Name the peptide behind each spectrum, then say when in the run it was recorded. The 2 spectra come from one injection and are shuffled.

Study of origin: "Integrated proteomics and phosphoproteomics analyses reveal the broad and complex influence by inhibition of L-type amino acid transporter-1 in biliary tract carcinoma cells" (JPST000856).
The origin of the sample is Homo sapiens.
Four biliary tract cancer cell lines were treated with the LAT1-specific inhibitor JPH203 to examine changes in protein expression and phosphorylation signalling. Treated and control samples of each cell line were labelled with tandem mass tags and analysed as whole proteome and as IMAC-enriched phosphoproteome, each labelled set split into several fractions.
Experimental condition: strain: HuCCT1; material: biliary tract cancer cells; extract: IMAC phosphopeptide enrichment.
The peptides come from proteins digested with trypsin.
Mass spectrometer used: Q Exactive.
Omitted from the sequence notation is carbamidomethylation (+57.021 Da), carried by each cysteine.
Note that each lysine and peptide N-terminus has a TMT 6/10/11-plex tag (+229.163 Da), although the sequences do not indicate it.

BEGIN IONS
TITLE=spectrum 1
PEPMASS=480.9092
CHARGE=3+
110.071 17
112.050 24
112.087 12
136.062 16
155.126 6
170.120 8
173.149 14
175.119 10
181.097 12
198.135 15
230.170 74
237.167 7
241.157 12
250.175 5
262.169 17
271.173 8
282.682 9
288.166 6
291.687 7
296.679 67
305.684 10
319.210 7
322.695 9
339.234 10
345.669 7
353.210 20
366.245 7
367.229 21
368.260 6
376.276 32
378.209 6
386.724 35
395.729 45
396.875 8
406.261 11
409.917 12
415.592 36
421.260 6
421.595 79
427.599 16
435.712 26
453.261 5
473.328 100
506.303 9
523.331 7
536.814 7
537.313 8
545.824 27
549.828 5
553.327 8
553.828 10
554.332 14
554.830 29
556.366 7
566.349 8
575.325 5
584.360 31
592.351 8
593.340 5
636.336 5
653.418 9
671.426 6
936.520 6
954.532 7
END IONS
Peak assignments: {"y1+ +K": 376.276, "y2+ +P": 473.328, "y2++": 237.167, "b1+ +H": 367.229, "b2+ +R": 523.331, "b2++": 262.169, "b3++ +S(ph)": 345.669, "y3-H3PO4+": 556.366, "y3-H2O+": 636.336, "y4-H3PO4+": 653.418, "b2-NH3+": 506.303, "b3-H3PO4+": 592.351, "b3-H3PO4++": 296.679, "b5-H3PO4++": 435.712, "a1+": 339.234, "immonium H": 110.071, "immonium R-NH3": 112.087, "whole tag": 230.170}
Candidate sequences:
1) HRS(ph)PT(ph)PK (99%)
Eluted at 26.8 min

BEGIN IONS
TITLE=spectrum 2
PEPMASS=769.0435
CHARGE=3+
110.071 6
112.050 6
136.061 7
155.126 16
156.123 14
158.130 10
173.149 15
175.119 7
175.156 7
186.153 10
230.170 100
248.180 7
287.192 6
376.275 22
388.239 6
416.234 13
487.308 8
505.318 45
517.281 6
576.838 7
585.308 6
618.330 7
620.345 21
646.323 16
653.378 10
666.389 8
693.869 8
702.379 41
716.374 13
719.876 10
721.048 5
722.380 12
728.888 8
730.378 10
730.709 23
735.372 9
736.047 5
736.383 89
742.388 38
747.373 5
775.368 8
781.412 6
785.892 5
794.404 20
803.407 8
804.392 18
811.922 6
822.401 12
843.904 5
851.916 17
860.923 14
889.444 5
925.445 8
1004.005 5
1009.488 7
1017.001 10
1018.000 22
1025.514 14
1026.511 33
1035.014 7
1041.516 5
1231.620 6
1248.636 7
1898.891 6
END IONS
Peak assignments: {"y1+ +K": 376.275, "y2+ +E": 505.318, "y3+ +D": 620.345, "y4+ +D": 735.372, "b1+ +G": 287.192, "b2+ +E": 416.234, "b3+ +T": 517.281, "b4+ +E": 646.323, "b5+ +E": 775.368, "b8++ +RKD": 702.379, "y2-H2O+": 487.308, "y5-H3PO4+": 804.392, "y9-H3PO4++": 781.412, "b8-NH3++": 693.869, "b10-H3PO4++": 794.404, "b11-H3PO4++": 851.916, "a2+": 388.239, "a4+": 618.330, "a5+": 747.373, "parent-H3PO4+++": 736.383, "whole tag": 230.170}
Candidate sequences:
1) GETEERKDS(ph)DDEK (99%)
Eluted at 39.0 min